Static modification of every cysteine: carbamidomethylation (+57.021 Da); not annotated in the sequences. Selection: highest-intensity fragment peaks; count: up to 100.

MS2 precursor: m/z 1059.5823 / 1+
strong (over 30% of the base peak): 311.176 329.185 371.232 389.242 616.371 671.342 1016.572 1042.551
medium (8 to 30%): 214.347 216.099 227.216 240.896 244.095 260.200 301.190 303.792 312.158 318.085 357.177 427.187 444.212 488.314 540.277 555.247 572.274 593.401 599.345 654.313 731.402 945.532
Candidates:
- NTIN[+0.9840]NLEIK (99%)
Calculated mass: 1058.5608 Da | Intensity explained: 62% | Stretches of unproven order: N5-L6, I8-K9
Peak labels:
216.10 → b2
260.20 → y2
301.19 → a3
329.19 → b3
357.18 → int(NLE)
371.23 → y3-H2O
389.24 → y3
427.19 → b4-NH3
444.21 → b4
599.35 → y5-NH3
616.37 → y5
654.31 → b6-NH3
671.34 → b6
731.40 → y6
945.53 → y8
1042.55 → precursor-NH3

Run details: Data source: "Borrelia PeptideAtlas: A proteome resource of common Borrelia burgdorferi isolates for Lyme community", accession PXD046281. This one is from Borreliella burgdorferi. Conditions of this sample: strain: B31; time: stationary phase; method: Q Exactive.